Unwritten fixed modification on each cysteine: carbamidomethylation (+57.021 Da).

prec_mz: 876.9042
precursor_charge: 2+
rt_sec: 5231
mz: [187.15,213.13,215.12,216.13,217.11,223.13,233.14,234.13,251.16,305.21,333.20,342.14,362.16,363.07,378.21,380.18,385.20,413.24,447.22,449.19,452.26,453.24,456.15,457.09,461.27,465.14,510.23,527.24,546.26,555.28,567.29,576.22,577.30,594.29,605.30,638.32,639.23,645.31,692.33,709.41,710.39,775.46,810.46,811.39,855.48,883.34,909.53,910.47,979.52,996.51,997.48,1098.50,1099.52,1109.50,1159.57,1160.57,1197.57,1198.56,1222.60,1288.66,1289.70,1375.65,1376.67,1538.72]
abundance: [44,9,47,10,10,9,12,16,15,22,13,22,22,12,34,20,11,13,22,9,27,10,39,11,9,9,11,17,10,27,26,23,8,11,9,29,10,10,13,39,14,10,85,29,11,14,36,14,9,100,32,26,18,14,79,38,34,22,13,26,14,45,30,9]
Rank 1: DVYSEYSVTAADFASK
P(correct): 99%
Modifications: none
Error: +2.8 ppm
Intensity explained: 67%
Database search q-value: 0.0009
Order taken from the database: D1-V2, S15-K16
Peak assignments: 234.13 (y2+) | 305.21 (y3+) | 452.26 (y4+) | 567.29 (y5+) | 638.32 (y6+) | 709.41 (y7+) | 810.46 (y8+) | 909.53 (y9+) | 996.51 (y10+) | 1159.57 (y11+) | 1288.66 (y12+) | 645.31 (y12++) | 1375.65 (y13+) | 1538.72 (y14+) | 215.12 (b2+) | 378.21 (b3+) | 465.14 (b4+) | 594.29 (b5+) | 217.11 (y2-NH3+) | 692.33 (y7-NH3+) | 979.52 (y10-NH3+) | 447.22 (b4-H2O+) | 576.22 (b5-H2O+) | 187.15 (a2+) | 453.24 (y4+ 13C) | 577.30 (b5-H2O+ 13C) | 639.23 (y6+ 13C) | 710.39 (y7+ 13C) | 811.39 (y8+ 13C) | 910.47 (y9+ 13C) | 997.48 (y10+ 13C) | 1160.57 (y11+ 13C) | 1289.70 (y12+ 13C) | 1376.67 (y13+ 13C)

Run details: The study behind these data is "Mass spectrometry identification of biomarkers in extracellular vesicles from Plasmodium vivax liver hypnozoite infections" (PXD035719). The sample: material: plasma extracellular vesicles. Protease used: trypsin. Instrument used: Orbitrap Fusion Lumos. Fragmentation used: HCD. Fragment tolerance: 0.5 m/z.